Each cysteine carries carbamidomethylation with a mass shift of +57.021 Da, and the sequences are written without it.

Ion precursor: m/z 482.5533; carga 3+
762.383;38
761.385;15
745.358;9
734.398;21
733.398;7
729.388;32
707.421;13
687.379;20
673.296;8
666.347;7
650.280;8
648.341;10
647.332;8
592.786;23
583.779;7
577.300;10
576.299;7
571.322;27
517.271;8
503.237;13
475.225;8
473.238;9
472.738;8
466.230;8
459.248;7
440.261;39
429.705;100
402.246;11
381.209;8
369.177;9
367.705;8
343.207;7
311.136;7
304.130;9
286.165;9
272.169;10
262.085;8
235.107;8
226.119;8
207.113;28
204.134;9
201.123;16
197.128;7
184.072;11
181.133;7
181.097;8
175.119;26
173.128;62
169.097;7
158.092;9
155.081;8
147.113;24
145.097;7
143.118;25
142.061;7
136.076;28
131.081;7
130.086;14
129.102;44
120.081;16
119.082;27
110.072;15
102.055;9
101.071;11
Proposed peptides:
1. TCGTDSHGIDLGGR (confidence 90%)
Chemical formula: C56H92N20O23S; Intensity explained: 13%; Precursor neutral mass: 1444.638 Da
Fragment annotation:
m/z 175.119: y1
m/z 402.246: y4
m/z 517.271: y5
m/z 687.379: y7
m/z 592.786: y12^2
m/z 262.085: b2
m/z 158.092: y1-17
m/z 583.779: y12-18^2
m/z 110.072: Imm-H

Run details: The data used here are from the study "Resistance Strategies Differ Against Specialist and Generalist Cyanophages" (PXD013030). Recorded for this sample: organism: Synechococcus; treatment: cyanophage infection. enzyme=trypsin. Instrument = Q Exactive; fragmentation = HCD.